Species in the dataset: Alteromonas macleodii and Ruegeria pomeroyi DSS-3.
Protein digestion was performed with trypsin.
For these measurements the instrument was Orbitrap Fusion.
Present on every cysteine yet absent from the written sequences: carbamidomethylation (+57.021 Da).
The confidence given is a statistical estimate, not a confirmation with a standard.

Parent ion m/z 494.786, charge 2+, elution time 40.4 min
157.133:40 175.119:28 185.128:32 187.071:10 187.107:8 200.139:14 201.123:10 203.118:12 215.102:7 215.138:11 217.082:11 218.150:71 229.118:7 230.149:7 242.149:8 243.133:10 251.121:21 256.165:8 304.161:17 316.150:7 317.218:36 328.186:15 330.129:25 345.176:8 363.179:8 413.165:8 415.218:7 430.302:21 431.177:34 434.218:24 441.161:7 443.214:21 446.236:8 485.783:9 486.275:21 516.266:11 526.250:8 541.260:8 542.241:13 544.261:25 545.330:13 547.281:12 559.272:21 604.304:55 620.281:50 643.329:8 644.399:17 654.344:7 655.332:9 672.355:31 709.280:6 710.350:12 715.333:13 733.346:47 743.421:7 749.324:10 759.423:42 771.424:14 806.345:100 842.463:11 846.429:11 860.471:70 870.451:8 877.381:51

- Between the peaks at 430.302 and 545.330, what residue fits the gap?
  The separation is 115.028, consistent with aspartate (D) at residue mass 115.027.

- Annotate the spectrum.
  {"y2": 218.15, "y3": 317.22, "y4": 430.30, "y5": 545.33, "y6": 644.40, "y7": 759.42, "y8": 860.47, "b2": 230.15, "b3": 345.18, "b5": 559.27, "b6": 672.36, "b7": 771.42, "b8": 842.46, "y2-H2O": 200.14, "y2-NH3": 201.12, "b5-H2O": 541.26, "b5-NH3": 542.24, "b6-H2O": 654.34, "b6-NH3": 655.33, "p-H2O 2+": 485.78, "p-NH3 2+": 486.28, "internal-TDV": 316.15, "internal-VDI": 328.19, "internal-DVD": 330.13, "internal-TDVD": 431.18, "internal-DVDI": 443.21}

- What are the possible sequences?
  KTDVDIVAK [very high]
Probable co-eluting peptide: LAGEGEAGMR/2 at m/z 495.74, with y1 175.12, b2 185.13, b3 242.15, y3 363.18, y4 434.22, y6 620.28, y7 749.32, y8 806.35, y9 877.38